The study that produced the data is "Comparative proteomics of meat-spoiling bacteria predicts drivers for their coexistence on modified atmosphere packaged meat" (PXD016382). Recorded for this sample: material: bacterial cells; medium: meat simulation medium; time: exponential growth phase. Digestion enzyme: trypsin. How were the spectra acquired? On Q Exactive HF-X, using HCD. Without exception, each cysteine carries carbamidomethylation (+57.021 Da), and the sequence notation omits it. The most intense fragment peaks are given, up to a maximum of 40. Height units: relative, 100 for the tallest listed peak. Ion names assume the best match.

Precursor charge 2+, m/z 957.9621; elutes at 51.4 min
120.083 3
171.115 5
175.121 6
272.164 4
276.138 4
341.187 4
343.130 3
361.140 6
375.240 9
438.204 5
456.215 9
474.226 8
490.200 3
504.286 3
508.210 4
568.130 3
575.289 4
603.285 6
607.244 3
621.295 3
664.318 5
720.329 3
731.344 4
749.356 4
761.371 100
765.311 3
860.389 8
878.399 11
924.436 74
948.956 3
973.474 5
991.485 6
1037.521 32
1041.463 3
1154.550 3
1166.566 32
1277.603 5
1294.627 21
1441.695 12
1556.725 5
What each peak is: y1 +R (175.12) | y3 +SL (375.24) | y4 +E (504.29) | y5 +C (664.32) | y6 +P (761.37) | y7 +Y (924.44) | y8 +I (1037.52) | y9 +E (1166.57) | y10 +Q (1294.63) | y11 +F (1441.70) | y12 +D (1556.73) | b2 +IG (171.12) | b3 +T (272.16) | b5 +SD (474.23) | b6 +F (621.30) | b7 +Q (749.36) | b8 +E (878.40) | b9 +I (991.49) | b10 +Y (1154.55) | y10-NH3 (1277.60) | b4-H2O (341.19) | b5-H2O (456.22) | b6-H2O (603.29) | b7-H2O (731.34) | b8-H2O (860.39) | b9-H2O (973.47) | p-H2O^2 (948.96) | FQ internal (276.14) | GTSD internal (361.14) | CESL internal (490.20) | immonium F (120.08)
Candidate: IGTSDFQEIYPCESLR [99%]
Modifications: only the fixed ones; Monoisotopic mass: 1913.8829 Da; Precursor error: +13.9 ppm; Explained intensity: 93%; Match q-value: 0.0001; Species: Carnobacterium maltaromaticum; Precursor neutral mass: 1913.910 Da; Order not fixed by the main ion series: I1-G2, S14-L15